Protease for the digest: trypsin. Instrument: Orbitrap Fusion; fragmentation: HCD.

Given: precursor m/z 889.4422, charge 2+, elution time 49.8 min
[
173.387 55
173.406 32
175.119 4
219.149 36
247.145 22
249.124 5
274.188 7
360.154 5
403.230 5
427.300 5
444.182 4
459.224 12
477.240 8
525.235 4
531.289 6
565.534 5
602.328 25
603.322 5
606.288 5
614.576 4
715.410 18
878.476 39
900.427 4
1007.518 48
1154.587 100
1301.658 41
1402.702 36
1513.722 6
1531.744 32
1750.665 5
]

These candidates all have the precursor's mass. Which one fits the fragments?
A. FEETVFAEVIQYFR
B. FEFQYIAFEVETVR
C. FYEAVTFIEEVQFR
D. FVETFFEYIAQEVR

Option D, FVETFFEYIAQEVR.

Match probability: 99%
Marked peaks: 175.12 -> y(1), 219.15 -> a(2), 247.15 -> b(2), 249.12 -> internal TF, 274.19 -> y(2), 403.23 -> y(3), 459.22 -> b(4)-18, 477.24 -> b(4), 525.24 -> internal ETFF, 531.29 -> y(4), 602.33 -> y(5), 606.29 -> b(5)-18, 715.41 -> y(6), 878.48 -> y(7), 900.43 -> b(7), 1007.52 -> y(8), 1154.59 -> y(9), 1301.66 -> y(10), 1402.70 -> y(11), 1513.72 -> y(12)-18, 1531.74 -> y(12)